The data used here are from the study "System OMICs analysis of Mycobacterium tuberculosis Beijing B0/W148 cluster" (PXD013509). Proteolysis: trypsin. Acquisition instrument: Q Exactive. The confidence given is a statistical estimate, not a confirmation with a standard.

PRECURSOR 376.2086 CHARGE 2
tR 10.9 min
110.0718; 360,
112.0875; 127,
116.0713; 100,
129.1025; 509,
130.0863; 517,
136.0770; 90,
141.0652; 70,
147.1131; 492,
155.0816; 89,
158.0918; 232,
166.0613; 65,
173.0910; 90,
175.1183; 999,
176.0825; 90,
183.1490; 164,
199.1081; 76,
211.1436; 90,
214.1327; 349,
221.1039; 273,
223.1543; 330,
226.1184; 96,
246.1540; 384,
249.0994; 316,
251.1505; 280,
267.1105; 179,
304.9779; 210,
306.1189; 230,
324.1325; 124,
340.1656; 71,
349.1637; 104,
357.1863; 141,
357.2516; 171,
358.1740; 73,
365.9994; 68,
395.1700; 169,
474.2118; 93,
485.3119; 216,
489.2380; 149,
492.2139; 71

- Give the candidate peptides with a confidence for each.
  EHGAPIK [0.99]

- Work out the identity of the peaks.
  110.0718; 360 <H immonium>,
112.0875; 127 <?>,
116.0713; 100 <?>,
129.1025; 509 <y1-H2O>,
130.0863; 517 <y1-NH3>,
136.0770; 90 <?>,
141.0652; 70 <?>,
147.1131; 492 <y1>,
155.0816; 89 <?>,
158.0918; 232 <?>,
166.0613; 65 <?>,
173.0910; 90 <?>,
175.1183; 999 <?>,
176.0825; 90 <?>,
183.1490; 164 <?>,
199.1081; 76 <?>,
211.1436; 90 <?>,
214.1327; 349 <?>,
221.1039; 273 <?>,
223.1543; 330 <?>,
226.1184; 96 <int(GAP)>,
246.1540; 384 <?>,
249.0994; 316 <b2-H2O>,
251.1505; 280 <?>,
267.1105; 179 <b2>,
304.9779; 210 <?>,
306.1189; 230 <b3-H2O>,
324.1325; 124 <b3>,
340.1656; 71 <?>,
349.1637; 104 <?>,
357.1863; 141 <?>,
357.2516; 171 <y3>,
358.1740; 73 <?>,
365.9994; 68 <?>,
395.1700; 169 <b4>,
474.2118; 93 <b5-H2O>,
485.3119; 216 <y5>,
489.2380; 149 <?>,
492.2139; 71 <?>

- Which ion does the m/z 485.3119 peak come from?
  The ion observed at m/z 485.3119 is y5. It represents the last 5 residues (GAPIK), charge 1+.